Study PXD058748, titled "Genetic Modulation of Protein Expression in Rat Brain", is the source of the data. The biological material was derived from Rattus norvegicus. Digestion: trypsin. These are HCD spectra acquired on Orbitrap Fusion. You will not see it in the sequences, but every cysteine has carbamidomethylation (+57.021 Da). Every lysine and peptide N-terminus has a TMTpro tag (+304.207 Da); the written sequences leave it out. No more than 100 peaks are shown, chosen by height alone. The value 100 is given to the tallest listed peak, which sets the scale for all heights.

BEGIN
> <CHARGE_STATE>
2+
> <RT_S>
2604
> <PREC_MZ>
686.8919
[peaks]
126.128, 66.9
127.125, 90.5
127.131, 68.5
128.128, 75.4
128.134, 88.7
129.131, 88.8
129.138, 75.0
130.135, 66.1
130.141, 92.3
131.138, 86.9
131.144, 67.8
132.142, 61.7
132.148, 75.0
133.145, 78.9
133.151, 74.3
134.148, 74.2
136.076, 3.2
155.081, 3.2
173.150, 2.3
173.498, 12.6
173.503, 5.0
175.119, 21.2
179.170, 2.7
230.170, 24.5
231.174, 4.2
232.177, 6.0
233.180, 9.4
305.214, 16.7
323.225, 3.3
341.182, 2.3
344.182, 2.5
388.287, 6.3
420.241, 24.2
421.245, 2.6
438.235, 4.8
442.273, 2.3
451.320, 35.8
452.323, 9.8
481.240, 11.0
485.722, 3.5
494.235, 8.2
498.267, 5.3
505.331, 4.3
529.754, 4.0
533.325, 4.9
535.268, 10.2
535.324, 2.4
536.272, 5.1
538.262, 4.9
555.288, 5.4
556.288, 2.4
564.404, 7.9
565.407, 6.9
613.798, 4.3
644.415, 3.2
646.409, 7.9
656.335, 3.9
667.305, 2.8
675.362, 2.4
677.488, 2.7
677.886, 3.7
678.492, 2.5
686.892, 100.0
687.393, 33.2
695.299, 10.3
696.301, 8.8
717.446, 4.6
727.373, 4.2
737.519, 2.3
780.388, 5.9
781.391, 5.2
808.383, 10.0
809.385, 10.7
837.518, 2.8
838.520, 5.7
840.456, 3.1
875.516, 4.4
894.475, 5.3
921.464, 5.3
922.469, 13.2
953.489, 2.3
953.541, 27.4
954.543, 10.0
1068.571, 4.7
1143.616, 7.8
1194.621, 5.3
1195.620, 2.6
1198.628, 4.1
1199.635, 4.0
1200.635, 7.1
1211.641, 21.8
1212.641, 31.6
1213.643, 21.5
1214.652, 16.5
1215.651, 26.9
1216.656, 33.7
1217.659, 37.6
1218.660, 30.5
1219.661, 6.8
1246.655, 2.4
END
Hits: {"DLLATGPPER": "99%"}
Modifications: only the fixed ones | Formula: C54[13C]7H102N14[15N]2O19 | Precursor error: +0.7 ppm | Backbone bonds with an ion: 7 of 9 | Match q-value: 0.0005 | From protein: Kinesin-like protein (Kifc2, A0A0G2K857) | Protein positions: 554-563 | Measured neutral mass: 1371.769 Da | Stretches of unproven order: P7-E9
Ion assignments: reporter ion (126.13) | reporter ion (127.13) | reporter ion (127.13) | reporter ion (128.13) | reporter ion (128.13) | reporter ion (129.13) | reporter ion (129.14) | reporter ion (130.14) | reporter ion (130.14) | reporter ion (131.14) | reporter ion (131.14) | reporter ion (132.14) | reporter ion (132.15) | reporter ion (133.15) | reporter ion (133.15) | reporter ion (134.15) | y1 (175.12) | tag ion (305.21) | b1 (420.24) | b1 M+1 (421.25) | y4-17 (481.24) | y4 (498.27) | a2 (505.33) | b2 (533.33) | y5-17 (538.26) | y5 (555.29) | y5 M+1 (556.29) | b3 (646.41) | y6 (656.34) | parent-18^2+ (677.89) | parent^2+ (686.89) | parent^2+ M+1 (687.39) | b4 (717.45) | y7 (727.37) | y8 (840.46) | b6 (875.52) | y9 (953.54) | y9 M+1 (954.54)